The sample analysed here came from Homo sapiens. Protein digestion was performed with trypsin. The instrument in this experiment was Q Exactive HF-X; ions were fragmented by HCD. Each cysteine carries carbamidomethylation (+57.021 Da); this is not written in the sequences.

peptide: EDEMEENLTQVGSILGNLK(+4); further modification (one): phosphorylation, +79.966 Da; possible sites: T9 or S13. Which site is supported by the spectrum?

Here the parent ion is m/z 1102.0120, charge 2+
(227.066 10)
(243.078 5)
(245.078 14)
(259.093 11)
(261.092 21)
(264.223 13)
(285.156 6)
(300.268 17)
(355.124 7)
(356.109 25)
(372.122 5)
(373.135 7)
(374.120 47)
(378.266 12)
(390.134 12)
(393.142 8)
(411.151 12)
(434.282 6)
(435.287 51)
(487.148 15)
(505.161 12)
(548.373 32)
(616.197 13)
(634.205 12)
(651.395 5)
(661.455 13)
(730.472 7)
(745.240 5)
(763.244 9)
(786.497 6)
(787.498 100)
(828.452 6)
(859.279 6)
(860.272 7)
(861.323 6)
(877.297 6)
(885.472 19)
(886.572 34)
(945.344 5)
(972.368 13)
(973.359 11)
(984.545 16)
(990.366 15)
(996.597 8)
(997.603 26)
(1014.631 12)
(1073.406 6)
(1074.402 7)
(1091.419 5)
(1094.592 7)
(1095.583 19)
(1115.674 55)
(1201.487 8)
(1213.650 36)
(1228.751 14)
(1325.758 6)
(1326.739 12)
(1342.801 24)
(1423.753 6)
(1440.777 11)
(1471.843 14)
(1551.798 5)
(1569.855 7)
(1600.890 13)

Position of the modification: S13. Written out: EDEMEENLTQVGS(ph)ILGNLK(+4). ion(s): y7 at 828.452, y8 at 885.472 and y9 at 984.545 | fits: S13 | does not fit: T9.

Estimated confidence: 0.99
Fragment assignments: 787.498 [y8-H3PO4]; 1115.674 [y11-H3PO4]; 435.287 [y4]; 374.120 [b3]; 1213.650 [y11]; 886.572 [y9-H3PO4]; 548.373 [y5]; 356.109 [b3-H2O]; 1342.801 [y13-H3PO4]; 261.092 [int(EM)]; 885.472 [y8]; 1095.583 [y10-NH3]; 984.545 [y9]; 990.366 [b8]; 487.148 [b4-H2O]; 1471.843 [y14-H3PO4]; 245.078 [b2]; 1228.751 [y12-H3PO4]; 661.455 [y6]; 264.223 [y2]; 972.368 [b8-H2O]; 1600.890 [y15-H3PO4]; 616.197 [b5-H2O]; 1326.739 [y12]; 378.266 [y3]; 634.205 [b5]; 390.134 [int(EME)]; 505.161 [b4]; 1014.631 [y10-H3PO4]; 259.093 [int(EE)]; 1440.777 [y13]; 227.066 [b2-H2O]; 763.244 [b6]; 860.272 [b7-NH3]; 1094.592 [y10-H2O]; 730.472 [y7-H3PO4]; 1074.402 [b9-NH3]; 355.124 [int(EEN-H2O)]; 373.135 [int(EEN)]; 877.297 [b7]; 1073.406 [b9-H2O]; 859.279 [b7-H2O]; 285.156 [int(QVG)]; 1423.753 [y13-NH3]; 828.452 [y7]; 1551.798 [y14-H2O]; 243.078 [int(EM-H2O)]; 745.240 [b6-H2O]; 1091.419 [b9]; 372.122 [int(EME-H2O)]